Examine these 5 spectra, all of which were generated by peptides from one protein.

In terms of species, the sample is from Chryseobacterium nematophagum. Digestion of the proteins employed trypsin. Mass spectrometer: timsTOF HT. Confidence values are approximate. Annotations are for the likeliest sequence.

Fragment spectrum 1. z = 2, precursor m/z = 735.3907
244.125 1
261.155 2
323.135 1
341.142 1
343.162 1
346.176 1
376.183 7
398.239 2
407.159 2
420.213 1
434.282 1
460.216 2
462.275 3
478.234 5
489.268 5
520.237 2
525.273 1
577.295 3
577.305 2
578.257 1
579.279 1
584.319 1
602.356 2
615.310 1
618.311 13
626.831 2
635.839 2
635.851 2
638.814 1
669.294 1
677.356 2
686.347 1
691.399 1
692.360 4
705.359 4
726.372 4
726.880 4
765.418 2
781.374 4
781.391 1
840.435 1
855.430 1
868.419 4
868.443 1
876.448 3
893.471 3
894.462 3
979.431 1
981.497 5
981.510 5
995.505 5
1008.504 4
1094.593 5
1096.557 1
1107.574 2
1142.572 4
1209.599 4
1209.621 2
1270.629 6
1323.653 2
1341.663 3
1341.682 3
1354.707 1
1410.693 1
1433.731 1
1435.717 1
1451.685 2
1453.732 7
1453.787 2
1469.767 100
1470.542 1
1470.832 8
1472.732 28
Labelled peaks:
261.16 y2 +NK
376.18 y3 +D
489.27 y4 +I
602.36 y5 +L
765.42 y6 +Y
893.47 y7 +Q
1008.50 y8 +D
1107.57 y9 +V
1270.63 y10 +Y
1341.66 y11 +A
462.28 b4
577.30 b5 +D
705.36 b6 +Q
868.42 b7 +Y
981.51 b8 +L
1094.59 b9 +I
1209.62 b10 +D
1323.65 b11 +N
244.13 y2-NH3
876.45 y7-NH3
346.18 b3-NH3
726.37 parent-H2O^2
726.88 parent-NH3^2
1469.77 parent
343.16 internal VDQ
407.16 internal DQY
First choice: KAYVDQYLIDNK (prob. 99%)

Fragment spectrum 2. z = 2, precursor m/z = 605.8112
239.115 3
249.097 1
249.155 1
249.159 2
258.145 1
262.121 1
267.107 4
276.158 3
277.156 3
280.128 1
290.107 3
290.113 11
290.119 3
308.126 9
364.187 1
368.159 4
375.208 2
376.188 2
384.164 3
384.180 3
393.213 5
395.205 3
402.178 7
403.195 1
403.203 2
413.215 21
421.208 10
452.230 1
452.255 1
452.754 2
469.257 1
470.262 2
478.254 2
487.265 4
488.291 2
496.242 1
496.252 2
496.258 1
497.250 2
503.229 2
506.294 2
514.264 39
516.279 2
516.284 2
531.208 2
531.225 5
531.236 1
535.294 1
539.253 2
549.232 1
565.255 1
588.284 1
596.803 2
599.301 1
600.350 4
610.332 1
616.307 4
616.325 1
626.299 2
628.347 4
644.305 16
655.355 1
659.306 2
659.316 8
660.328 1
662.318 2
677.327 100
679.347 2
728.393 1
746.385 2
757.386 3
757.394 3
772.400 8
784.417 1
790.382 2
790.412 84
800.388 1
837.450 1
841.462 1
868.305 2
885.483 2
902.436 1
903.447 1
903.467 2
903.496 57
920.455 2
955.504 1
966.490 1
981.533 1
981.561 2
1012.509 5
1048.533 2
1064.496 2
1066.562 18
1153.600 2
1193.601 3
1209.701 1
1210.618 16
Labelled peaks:
276.16 y2 +EK
413.22 y3 +H
514.26 y4 +T
677.33 y5 +Y
790.41 y6 +L
903.50 y7 +L
452.26 y7^2
1066.56 y8 +Y
1153.60 y9 +S
308.13 b3 +GSY
421.21 b4 +L
1064.50 b9
258.15 y2-H2O
395.21 y3-H2O
496.25 y4-H2O
659.32 y5-H2O
772.40 y6-H2O
885.48 y7-H2O
290.11 b3-H2O
403.20 b4-H2O
516.28 b5-H2O
679.35 b6-H2O
280.13 a3
393.21 a4
596.80 parent-H2O^2
1210.62 parent
239.12 internal TH
249.16 internal YL-CO
277.16 internal YL
364.19 internal SYL
368.16 internal THE
402.18 internal YTH
531.23 internal YTHE
First choice: GSYLLYTHEK (prob. 99%)

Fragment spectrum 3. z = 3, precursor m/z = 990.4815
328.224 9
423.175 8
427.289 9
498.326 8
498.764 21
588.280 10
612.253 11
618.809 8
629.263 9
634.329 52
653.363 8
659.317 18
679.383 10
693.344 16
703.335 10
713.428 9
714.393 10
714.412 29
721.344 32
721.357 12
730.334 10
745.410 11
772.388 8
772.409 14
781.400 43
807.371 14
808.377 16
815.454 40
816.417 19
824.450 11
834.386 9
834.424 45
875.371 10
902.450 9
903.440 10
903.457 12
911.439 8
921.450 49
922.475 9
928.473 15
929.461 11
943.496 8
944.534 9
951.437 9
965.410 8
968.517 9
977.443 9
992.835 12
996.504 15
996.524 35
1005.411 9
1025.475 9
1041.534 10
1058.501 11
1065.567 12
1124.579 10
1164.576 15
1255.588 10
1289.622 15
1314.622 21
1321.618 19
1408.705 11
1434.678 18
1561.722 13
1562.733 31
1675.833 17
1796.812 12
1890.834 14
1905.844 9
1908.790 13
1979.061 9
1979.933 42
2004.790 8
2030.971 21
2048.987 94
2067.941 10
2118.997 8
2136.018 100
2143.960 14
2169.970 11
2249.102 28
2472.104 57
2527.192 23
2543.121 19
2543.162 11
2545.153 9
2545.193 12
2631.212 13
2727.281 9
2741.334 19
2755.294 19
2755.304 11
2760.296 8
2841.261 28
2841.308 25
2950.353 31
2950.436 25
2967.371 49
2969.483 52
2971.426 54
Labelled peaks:
714.41 y6
815.45 y7 +T
943.50 y8 +Q
1434.68 y12
1562.73 y13 +Q
1675.83 y14 +I
2048.99 y17 +PEF
2136.02 y18 +S
2249.10 y19 +L
2527.19 y21 +DY
1314.62 y22^2 +T
2741.33 y23 +L
721.34 b6
834.42 b7 +L
921.45 b8 +S
2030.97 y17-H2O
2119.00 y18-NH3
1255.59 y21-NH3^2
703.34 b6-H2O
816.42 b7-H2O
903.44 b8-H2O
693.34 a6
328.22 internal ILT
First choice: DILTDYLSPEFIQDM[Oxidation]QTQTPEQ[Deamidated]IVK (prob. 90%)

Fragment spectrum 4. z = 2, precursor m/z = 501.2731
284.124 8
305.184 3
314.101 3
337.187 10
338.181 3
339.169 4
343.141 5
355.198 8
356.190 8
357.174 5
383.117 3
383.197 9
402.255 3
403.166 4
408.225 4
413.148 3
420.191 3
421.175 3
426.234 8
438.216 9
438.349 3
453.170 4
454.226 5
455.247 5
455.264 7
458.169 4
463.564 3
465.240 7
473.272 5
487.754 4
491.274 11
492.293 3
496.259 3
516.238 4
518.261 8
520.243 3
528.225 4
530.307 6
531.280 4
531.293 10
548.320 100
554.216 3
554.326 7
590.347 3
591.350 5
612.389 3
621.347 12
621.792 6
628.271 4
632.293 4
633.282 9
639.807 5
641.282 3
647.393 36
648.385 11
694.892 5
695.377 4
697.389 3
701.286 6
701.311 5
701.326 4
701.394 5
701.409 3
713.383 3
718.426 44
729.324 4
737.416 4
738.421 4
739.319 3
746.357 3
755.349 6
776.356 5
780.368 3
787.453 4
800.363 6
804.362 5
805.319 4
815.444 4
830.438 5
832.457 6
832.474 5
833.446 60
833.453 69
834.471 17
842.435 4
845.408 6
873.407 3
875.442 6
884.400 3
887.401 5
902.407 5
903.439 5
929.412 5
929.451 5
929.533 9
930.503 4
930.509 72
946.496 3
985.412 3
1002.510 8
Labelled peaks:
338.18 y2 +YR
548.32 y4 +PI
647.39 y5 +V
718.43 y6 +A
833.45 y7 +N[Deamidated]
930.50 y8 +P
284.12 b3 +APN[Deamidated]
454.23 b5 +AV
530.31 y4-H2O
531.29 y4-NH3
701.39 y6-NH3
426.23 a5
First choice: APN[Deamidated]AVPIYR (prob. 99%)

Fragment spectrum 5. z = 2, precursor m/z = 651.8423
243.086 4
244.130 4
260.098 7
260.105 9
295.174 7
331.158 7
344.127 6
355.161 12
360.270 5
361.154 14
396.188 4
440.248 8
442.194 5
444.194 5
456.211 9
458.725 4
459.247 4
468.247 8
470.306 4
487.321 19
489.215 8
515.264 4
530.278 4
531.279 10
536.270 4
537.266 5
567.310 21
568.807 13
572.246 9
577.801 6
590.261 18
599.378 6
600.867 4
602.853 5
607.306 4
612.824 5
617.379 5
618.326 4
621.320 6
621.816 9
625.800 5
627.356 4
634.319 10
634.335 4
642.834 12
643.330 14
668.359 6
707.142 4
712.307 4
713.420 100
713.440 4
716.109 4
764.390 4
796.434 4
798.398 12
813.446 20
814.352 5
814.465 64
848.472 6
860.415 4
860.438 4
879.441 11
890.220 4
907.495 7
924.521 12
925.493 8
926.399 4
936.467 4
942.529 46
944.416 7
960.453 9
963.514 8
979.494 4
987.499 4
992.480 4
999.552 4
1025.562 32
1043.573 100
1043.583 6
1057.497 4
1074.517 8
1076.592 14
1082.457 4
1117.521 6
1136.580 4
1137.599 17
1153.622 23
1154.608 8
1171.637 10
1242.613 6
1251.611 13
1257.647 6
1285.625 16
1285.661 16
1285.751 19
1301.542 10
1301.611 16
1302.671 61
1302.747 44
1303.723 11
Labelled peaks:
487.32 y4
713.42 y6 +PE
814.47 y7 +T
942.53 y8 +Q
1043.57 y9 +T
1171.64 y10 +Q
260.11 b2 +MQ
361.15 b3 +T
489.22 b4 +Q
590.26 b5 +T
944.42 b8 +PEQ
1057.50 b9 +I
924.52 y8-H2O
925.49 y8-NH3
1025.56 y9-H2O
1153.62 y10-H2O
1154.61 y10-NH3
577.80 y10-NH3^2
344.13 b3-NH3
572.25 b5-H2O
926.40 b8-H2O
642.83 parent-H2O^2
643.33 parent-NH3^2
1302.67 parent
331.16 internal TQT
355.16 internal PEQ
456.21 internal QTPE
468.25 internal PEQI
567.31 internal PEQIV
First choice: MQTQTPEQIVK (prob. 99%)

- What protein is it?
  MACPF domain-containing protein (D1632_02700, A0A3M7LDU7).

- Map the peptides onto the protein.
  DILTDYLSPEFIQDMQTQTPEQIVK (169-193), MQTQTPEQIVK (183-193), KAYVDQYLIDNK (326-337), GSYLLYTHEK (363-372), APNAVPIYR (382-390).

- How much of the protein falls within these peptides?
  The sequence coverage is 56 of 460 residues, equal to 12%.